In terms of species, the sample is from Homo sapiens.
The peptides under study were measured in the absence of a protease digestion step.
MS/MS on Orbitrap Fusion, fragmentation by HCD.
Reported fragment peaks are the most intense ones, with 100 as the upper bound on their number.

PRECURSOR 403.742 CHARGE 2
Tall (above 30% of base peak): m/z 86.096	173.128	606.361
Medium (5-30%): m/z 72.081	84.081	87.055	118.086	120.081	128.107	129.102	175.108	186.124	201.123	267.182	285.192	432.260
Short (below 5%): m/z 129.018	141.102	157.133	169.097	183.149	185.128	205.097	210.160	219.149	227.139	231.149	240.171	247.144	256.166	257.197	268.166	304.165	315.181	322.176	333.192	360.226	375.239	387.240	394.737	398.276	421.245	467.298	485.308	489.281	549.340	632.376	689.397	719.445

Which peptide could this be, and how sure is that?
#1 SLGKVFGV, firm, 99%

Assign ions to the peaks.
{"173.128": "a2", "606.361": "y6", "86.096": "imm L/I", "201.123": "b2", "186.124": "int(GK)", "84.081": "imm K-NH3", "72.081": "imm V", "285.192": "int(GKV)", "120.081": "imm F", "175.108": "y2", "432.260": "int(GKVF)", "118.086": "y1", "689.397": "b7", "219.149": "int(VF-CO)", "247.144": "int(VF)", "632.376": "b6", "322.176": "y3", "360.226": "y7++", "205.097": "int(FG)", "394.737": "prec-H2O++", "485.308": "b5", "719.445": "y7", "421.245": "y4", "549.340": "y5", "304.165": "y3-H2O", "398.276": "int(LGKV)", "467.298": "b5-H2O", "375.239": "int(KVF)"}

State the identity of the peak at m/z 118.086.
m/z: 118.086 | Ion: y1 | Description: the last residue (V), charge 1+

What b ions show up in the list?
b2, b5, b6 and b7.

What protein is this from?
RecQ-like DNA helicase BLM (BLM, P54132), residues 1228 to 1235.